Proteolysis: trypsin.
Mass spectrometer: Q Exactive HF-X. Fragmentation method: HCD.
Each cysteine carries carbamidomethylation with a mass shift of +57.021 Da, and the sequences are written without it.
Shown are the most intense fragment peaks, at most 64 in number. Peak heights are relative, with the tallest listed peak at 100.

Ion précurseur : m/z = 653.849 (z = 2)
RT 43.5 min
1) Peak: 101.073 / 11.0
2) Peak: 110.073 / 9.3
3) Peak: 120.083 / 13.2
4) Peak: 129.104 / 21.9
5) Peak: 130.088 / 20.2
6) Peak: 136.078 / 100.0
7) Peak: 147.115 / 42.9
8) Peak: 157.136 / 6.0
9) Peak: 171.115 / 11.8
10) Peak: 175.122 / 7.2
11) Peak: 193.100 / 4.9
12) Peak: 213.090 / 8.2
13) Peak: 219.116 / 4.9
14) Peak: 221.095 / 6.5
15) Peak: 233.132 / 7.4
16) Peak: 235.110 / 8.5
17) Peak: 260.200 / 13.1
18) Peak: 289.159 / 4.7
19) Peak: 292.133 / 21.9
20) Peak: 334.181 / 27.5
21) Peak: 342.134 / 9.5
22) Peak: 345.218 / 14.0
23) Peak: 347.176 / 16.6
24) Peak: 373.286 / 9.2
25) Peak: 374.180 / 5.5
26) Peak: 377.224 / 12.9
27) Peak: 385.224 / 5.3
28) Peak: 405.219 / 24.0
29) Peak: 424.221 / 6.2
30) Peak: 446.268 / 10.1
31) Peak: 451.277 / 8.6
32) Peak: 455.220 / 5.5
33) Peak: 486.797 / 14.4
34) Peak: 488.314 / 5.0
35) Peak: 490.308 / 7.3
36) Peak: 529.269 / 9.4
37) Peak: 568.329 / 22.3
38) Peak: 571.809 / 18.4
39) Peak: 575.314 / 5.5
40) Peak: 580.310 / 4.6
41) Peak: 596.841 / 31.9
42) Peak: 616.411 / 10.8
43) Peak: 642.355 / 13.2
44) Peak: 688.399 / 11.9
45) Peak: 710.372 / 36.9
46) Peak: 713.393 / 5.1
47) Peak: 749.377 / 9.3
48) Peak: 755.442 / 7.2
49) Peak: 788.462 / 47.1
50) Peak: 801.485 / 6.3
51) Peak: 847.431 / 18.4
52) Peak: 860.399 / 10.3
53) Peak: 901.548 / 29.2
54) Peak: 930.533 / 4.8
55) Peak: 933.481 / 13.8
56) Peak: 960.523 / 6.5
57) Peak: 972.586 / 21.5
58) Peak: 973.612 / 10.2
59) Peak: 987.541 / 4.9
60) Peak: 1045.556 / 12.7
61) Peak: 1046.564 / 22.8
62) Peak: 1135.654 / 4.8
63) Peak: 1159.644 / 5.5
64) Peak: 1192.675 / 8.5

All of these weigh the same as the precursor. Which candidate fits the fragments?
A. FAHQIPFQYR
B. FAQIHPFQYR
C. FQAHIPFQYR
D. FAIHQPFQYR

Which one? B, FAQIHPFQYR. Series b and y, matched ions: 4 for A, 8 for B, 5 for C and 4 for D.

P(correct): 0.99
Annotated peaks:
101.073	Imm-Q
110.073	Imm-H
120.083	Imm-F
136.078	Imm-Y
175.122	y1
219.116	b2
347.176	b3
424.221	y6(2+)
580.310	y9(2+)
710.372	y5
847.431	y6
960.523	y7
Probable co-eluting peptide: IGYALGDKDIIK (2+, m/z 653.38): y1 147.115, b2 171.115, y2 260.200, b3 334.181, y3 373.286, b4 405.219, y4 488.314, y5 616.411, y7 788.462, y8 901.548, b9 933.481, y9 972.586, b10 1046.564, y10 1135.654, y11 1192.675